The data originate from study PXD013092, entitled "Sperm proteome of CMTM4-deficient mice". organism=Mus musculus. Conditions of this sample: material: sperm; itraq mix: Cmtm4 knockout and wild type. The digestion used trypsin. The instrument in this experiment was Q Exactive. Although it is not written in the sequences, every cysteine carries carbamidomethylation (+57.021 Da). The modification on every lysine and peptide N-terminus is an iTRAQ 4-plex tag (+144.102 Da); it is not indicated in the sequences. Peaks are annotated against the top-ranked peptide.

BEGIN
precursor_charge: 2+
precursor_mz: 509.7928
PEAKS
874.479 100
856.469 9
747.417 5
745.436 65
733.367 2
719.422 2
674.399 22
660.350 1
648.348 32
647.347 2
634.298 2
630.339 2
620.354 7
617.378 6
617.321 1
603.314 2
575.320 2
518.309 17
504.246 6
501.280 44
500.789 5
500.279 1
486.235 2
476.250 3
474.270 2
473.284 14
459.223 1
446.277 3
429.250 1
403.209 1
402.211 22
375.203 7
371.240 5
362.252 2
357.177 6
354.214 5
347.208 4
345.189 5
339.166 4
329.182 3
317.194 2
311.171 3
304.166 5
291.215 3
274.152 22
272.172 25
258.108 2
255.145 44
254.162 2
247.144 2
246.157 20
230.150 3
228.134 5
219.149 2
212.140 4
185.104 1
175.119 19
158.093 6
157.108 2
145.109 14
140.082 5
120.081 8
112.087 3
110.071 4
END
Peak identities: 112.087 is R-NH3 immonium, 120.081 is F immonium, 145.109 is whole tag, 157.108 is y(1)-H2O, 158.093 is y(1)-NH3, 175.119 is y(1), 219.149 is internal VF-CO, 228.134 is internal AGV, 246.157 is a(1), 247.144 is internal VF, 254.162 is y(2)-H2O, 255.145 is y(2)-NH3, 272.172 is y(2), 274.152 is b(1), 304.166 is internal GVF, 317.194 is a(2), 345.189 is b(2), 354.214 is y(3)-NH3, 371.240 is y(3), 375.203 is internal AGVF, 402.211 is b(3), 473.284 is a(4), 500.789 is precursor-H2O^2, 501.280 is b(4), 518.309 is y(4), 617.378 is y(5), 620.354 is a(5), 630.339 is b(5)-H2O, 648.348 is b(5), 674.399 is y(6), 719.422 is a(6), 745.436 is y(7), 747.417 is b(6)
Candidates:
- EAGVFVPR [0.99]
Precursor error: -1.8 ppm | Backbone bonds with an ion: 7 of 7 | Taxon: Mus musculus | Residues the ladder does not order: none